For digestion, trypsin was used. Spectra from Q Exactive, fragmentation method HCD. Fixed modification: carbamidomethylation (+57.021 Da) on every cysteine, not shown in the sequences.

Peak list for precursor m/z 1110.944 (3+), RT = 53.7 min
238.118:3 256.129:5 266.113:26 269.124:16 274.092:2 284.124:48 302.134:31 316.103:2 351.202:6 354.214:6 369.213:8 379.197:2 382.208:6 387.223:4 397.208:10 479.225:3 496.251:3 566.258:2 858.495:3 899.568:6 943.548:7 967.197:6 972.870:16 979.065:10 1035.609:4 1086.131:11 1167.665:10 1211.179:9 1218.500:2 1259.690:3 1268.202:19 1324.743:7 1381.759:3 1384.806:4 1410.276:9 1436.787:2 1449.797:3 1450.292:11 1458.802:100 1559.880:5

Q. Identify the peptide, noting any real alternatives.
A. {"EATIPGNLNSYTIAGLRPGITYEGQLISILR": 0.99}

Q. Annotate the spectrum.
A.
y8 899.568
y14 1559.880
y15^2 858.495
y17^2 943.548
y18^2 979.065
y19^2 1035.609
y20^2 1086.131
y21^2 1167.665
y22^2 1211.179
y23^2 1268.202
y24^2 1324.743
y25^2 1381.759
y26^2 1410.276
y27^2 1458.802
b3 302.134
y23-NH3^2 1259.690
y27-H2O^2 1449.797
y27-NH3^2 1450.292
b3-H2O 284.124
b4-H2O 397.208
internal PGN 269.124
internal TIPG 369.213
internal IPGN 382.208
internal PGNLN 496.251

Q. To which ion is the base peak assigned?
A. It is y27^2 at m/z 1458.802: the last 27 residues (PGNLNSYTIAGLRPGITYEGQLISILR), charge 2+.